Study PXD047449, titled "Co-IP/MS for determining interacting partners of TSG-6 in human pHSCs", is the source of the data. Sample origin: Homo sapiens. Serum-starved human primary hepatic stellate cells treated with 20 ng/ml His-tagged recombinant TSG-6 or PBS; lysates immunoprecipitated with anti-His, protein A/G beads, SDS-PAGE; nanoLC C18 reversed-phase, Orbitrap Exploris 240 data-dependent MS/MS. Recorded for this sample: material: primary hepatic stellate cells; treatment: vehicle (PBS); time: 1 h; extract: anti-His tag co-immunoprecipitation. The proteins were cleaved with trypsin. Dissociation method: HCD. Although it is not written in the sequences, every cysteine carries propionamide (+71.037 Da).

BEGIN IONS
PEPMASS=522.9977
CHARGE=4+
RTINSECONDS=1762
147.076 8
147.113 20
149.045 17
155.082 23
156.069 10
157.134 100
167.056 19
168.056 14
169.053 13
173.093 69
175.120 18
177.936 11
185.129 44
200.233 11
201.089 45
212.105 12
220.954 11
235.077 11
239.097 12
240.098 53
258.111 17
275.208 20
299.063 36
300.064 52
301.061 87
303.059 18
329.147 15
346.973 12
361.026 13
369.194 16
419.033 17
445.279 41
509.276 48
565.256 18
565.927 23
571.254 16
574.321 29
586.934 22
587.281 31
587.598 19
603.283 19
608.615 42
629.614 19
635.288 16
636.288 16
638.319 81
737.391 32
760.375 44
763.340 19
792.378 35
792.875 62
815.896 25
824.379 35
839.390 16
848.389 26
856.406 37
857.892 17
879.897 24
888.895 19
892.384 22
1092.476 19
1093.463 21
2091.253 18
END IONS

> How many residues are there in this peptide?
It has 17 residues.

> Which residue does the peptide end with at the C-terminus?
Lysine [K].

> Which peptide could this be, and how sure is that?
LAEQAERYDEM[Oxidation]VESM[Oxidation]KK
Conf.: firm, 99%

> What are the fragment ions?
147.113 -> y(1), 157.134 -> a(2), 185.129 -> b(2), 275.208 -> y(2), 329.147 -> AEQ internal, 369.194 -> y(6)^2+, 445.279 -> y(4)-CH4SO, 509.276 -> y(4), 574.321 -> y(5)-CH4SO, 603.283 -> b(10)^2+, 638.319 -> y(5), 737.391 -> y(6), 792.378 -> y(13)-CH4SO^2+, 792.875 -> y(13)-CH4SO^2+ 13C, 824.379 -> y(13)^2+, 879.897 -> y(14)-NH3^2+